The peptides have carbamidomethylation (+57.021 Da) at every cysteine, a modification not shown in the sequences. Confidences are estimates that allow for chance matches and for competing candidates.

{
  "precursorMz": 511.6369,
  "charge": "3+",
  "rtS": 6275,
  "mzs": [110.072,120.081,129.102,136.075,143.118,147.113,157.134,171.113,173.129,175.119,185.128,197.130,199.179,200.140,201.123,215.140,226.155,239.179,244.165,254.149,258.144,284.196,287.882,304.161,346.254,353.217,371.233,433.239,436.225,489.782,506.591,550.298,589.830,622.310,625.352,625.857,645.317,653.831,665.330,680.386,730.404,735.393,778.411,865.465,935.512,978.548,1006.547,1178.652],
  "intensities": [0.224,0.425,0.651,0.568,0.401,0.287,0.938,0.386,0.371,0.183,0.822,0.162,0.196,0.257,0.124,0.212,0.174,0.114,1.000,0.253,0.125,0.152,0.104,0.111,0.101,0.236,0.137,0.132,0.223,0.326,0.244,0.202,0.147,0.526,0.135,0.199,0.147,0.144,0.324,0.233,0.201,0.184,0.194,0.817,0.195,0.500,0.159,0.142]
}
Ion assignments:
110.07  H immonium
129.10  y1-H2O
143.12  int. AV-CO
147.11  y1
157.13  a2
171.11  int. AV
173.13  int. SI-CO
185.13  b2
201.12  int. SI
226.16  y2-H2O
244.17  y2
258.14  int. VAS
284.20  b3
433.24  y7++
489.78  y8++
589.83  y10++
625.35  y11++
625.86  y11++ iso1
680.39  y5
865.47  y7
978.55  y8
1178.65  y10
ID: LAVASIIGQHWLPK (confident, 99%)
Modifications: none | Molecular formula: C73H117N19O17 | Precursor mass error: +0.9 ppm | Cleavages seen: 8 of 13 | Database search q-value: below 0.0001 | Taxon: Bacillus atrophaeus | Residues whose order the peaks leave open: L1-A2, S5-I6, G8-Q9, H10-L12

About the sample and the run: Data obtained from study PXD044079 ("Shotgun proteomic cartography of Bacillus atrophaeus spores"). The biological material was derived from Bacillus atrophaeus ATCC 9372. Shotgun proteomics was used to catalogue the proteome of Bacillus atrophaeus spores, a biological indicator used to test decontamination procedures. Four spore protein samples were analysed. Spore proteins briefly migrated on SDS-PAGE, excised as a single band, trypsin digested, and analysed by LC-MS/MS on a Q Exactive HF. Sample conditions: strain: ATCC 9372; material: spores; extract: SDS-PAGE single band, trypsin digest. Digestion was done with trypsin. The mass spectrometer used for acquisition was Q Exactive HF.